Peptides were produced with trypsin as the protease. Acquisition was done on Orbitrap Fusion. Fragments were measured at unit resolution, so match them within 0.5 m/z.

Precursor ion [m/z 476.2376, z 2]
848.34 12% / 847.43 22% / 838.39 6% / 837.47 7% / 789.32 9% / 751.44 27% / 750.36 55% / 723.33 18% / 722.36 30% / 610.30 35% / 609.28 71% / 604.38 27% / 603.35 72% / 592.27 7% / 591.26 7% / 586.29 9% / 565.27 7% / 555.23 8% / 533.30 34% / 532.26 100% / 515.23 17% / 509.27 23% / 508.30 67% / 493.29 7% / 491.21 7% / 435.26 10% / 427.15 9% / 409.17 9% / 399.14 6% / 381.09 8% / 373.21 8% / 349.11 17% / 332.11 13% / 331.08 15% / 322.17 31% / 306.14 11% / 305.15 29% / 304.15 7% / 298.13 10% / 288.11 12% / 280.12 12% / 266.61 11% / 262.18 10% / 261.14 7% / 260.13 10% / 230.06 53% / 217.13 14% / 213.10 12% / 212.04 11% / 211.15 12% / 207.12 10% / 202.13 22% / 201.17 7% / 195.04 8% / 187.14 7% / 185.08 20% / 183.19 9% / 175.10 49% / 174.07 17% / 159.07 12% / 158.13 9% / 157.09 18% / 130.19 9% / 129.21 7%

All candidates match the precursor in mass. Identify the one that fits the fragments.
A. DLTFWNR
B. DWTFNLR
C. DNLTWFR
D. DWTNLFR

Chosen: C (DNLTWFR). Count of matched b and y ions: 2 for A, 2 for B, 7 for C and 3 for D.

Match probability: 99%
Peak labels:
157.09 y1-H2O
159.07 immonium W
175.10 y1
202.13 a2
213.10 b2-NH3
230.06 b2
304.15 y2-H2O
305.15 y2-NH3 or y4²⁺
322.17 y2
427.15 b4-NH3
491.21 y3-NH3
508.30 y3
509.27 y3 M+1
591.26 y4-H2O
609.28 y4
610.30 y4 M+1
722.36 y5
723.33 y5 M+1